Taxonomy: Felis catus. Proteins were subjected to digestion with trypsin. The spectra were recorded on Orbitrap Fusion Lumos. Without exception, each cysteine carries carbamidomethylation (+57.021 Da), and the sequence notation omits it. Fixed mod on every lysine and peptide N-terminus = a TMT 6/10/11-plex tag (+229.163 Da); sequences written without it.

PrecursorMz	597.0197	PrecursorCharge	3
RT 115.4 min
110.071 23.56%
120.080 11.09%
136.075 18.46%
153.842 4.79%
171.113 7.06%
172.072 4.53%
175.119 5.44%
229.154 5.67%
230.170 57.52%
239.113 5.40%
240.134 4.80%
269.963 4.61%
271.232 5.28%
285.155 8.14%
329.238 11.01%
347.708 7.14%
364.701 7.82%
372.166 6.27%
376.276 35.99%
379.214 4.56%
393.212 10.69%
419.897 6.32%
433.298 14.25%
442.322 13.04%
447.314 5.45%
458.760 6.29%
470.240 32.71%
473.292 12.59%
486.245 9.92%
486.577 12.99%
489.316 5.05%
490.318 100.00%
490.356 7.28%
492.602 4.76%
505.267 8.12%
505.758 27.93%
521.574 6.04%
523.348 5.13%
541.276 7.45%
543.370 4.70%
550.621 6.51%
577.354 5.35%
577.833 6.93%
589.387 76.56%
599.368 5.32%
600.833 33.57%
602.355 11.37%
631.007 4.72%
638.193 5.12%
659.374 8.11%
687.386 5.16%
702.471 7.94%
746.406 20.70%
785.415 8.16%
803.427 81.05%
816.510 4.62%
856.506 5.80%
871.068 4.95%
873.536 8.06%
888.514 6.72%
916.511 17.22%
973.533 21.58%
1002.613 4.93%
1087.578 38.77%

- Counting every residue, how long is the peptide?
  Peptide length = 13 residues.

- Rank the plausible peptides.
  1) VICGSGLGNLVNK (0.99)

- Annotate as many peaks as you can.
  376.276 = y1+ +K, 490.318 = y2+ +N, 589.387 = y3+ +V, 702.471 = y4+ +L, 816.510 = y5+ +N, 873.536 = y6+ +G, 329.238 = b1+ +V, 442.322 = b2+ +I, 602.355 = b3+ +C, 659.374 = b4+ +G, 746.406 = b5+ +S, 803.427 = b6+ +G, 916.511 = b7+ +L, 973.533 = b8+ +G, 1087.578 = b9+ +N, 473.292 = y2-NH3+, 856.506 = y6-NH3+, 785.415 = b6-H2O+, 888.514 = a7+, 171.113 = internal-GL, 172.072 = internal-GN, 285.155 = internal-LGN, 230.170 = cleaved tag

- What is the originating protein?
  Purine nucleoside phosphorylase (PNP, A0ABI7XWD4), residues 43 to 55.

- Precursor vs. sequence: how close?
  Expected m/z 597.0184; deviation +2.2 ppm.

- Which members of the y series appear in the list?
  y1, y2, y3, y4, y5 and y6.